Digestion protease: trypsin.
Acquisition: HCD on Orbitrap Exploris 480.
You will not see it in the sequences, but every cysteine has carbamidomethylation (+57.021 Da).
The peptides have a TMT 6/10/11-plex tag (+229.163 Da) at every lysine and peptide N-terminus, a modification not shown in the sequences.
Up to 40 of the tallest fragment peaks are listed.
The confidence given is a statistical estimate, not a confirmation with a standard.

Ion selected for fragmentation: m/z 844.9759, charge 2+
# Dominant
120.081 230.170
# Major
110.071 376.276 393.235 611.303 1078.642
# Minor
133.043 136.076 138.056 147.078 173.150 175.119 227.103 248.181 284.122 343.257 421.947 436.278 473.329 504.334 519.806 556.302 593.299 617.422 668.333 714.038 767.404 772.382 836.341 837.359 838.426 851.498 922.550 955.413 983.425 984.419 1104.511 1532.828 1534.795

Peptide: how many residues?
Length: 10 residues.

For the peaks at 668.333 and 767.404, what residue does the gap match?
Here the gap is 99.071, a match for valine (V) with its residue mass of 99.068.

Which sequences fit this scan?
YW[+31.9898]GVASFLQK
Chance of being right: 0.90

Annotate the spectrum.
imm F 120.081 | imm Y 136.076 | cleaved tag 230.170 | y1 376.276 | b1 393.235 | y2 504.334 | b2-H2O 593.299 | b2 611.303 | y3 617.422 | b3 668.333 | b4 767.404 | b5 838.426 | y6 922.550 | y8 1078.642

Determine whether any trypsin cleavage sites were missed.
No site was missed.

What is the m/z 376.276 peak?
The ion y1 accounts for m/z 376.276: the last residue (K), charge 1+.

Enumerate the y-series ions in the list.
y1, y2, y3, y6 and y8.